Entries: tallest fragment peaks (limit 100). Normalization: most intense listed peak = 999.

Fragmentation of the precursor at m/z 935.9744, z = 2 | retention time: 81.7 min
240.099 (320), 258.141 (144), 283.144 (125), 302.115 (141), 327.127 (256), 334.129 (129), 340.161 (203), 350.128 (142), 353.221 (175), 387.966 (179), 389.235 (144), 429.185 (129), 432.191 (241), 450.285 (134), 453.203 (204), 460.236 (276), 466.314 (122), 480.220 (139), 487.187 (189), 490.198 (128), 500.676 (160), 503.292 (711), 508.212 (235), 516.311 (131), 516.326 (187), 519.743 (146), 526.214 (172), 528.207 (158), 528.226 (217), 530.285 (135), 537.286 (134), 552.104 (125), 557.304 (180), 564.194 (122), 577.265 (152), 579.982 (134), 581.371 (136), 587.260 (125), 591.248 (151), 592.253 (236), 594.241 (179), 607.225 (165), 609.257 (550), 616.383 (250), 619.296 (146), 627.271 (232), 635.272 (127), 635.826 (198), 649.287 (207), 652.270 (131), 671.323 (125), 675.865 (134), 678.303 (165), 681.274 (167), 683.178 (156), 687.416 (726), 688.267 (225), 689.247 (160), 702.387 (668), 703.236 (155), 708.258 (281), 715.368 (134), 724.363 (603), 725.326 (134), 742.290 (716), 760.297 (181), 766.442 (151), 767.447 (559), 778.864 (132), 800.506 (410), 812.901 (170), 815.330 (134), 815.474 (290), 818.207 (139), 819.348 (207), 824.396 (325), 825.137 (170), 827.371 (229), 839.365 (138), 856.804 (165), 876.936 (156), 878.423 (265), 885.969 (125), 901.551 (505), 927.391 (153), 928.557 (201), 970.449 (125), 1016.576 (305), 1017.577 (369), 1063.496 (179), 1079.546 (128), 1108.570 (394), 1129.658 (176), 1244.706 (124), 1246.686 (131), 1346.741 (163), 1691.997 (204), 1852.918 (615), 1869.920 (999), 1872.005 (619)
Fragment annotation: 503.292 is y4 | 616.383 is y5 | 687.416 is y6 | 800.506 is y7 | 901.551 is y8 | 1016.576 is y9 | 1129.658 is y10 | 1244.706 is y11 | 526.214 is b5 | 627.271 is b6 | 742.290 is b7 | 876.936 is y16-NH3++ | 508.212 is b5-H2O | 609.257 is b6-H2O | 1017.577 is y9 M+1
Best hit: TSSSYTDIDTLAINTIR (firm, 99%)
Elemental formula: C79H131N21O31
Monoisotopic mass: 1869.9320 Da
Precursor error: +1.2 ppm
Intensity explained: 24%
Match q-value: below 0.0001
Taxon: Schizosaccharomyces pombe
Observed mass: 1869.934 Da
Stretches of unproven order: T1-Y5, N14-R17

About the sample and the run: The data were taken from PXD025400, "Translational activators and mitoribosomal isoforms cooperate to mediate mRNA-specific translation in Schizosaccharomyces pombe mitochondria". The analysed material came from Schizosaccharomyces pombe 927. Protein digestion was performed with trypsin. The spectra were recorded on timsTOF Pro.